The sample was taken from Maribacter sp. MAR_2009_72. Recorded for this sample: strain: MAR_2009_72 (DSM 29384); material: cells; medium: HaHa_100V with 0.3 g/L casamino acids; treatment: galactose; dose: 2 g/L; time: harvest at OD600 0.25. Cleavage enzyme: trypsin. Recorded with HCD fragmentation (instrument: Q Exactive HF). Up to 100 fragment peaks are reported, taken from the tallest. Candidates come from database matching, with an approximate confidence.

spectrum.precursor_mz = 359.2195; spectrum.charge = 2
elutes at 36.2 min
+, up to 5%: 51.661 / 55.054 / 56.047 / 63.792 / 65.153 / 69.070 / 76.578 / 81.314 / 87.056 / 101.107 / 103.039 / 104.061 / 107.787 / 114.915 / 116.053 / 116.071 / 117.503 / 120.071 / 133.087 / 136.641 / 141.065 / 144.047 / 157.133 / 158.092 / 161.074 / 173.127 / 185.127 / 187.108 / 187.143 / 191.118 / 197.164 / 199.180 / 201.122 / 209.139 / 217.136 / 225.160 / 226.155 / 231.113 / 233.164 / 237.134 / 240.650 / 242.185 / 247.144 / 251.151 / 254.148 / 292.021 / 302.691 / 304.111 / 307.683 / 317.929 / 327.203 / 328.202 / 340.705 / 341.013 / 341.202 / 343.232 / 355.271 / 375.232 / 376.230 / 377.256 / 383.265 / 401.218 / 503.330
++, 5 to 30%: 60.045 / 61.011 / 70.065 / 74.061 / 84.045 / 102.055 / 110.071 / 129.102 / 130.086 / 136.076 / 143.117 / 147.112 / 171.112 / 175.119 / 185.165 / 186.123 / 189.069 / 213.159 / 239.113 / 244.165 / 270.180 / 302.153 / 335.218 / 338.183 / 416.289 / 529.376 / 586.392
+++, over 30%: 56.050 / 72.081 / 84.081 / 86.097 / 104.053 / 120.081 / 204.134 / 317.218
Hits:
1. MGLVIGK	99%
Modified residues: none
Chemical formula: C32H60N8O8S
Calculated monoisotopic mass: 716.4255 Da
Precursor error: -1.4 ppm
Share of listed intensity explained: 57%
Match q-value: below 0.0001
Measured neutral mass: 716.424 Da
Residues the ladder does not order: none
Matched peaks: immonium M 104.053 | immonium L/I 86.097 | y3 317.218 | immonium K-NH3 84.081 | y2 204.134 | immonium V 72.081 | y1-H2O 129.102 | y6 586.392 | internal GLV 270.180 | y1 147.112 | y4 416.289 | b2 189.069 | internal GL-CO 143.117 | internal LV-CO 185.165 | b3 302.153 | y1-NH3 130.086 | y2-H2O 186.123 | internal LV 213.159 | internal GL 171.112 | a2 161.074 | internal GLVI 383.265 | immonium K 101.107 | b4 401.218 | y2-NH3 187.108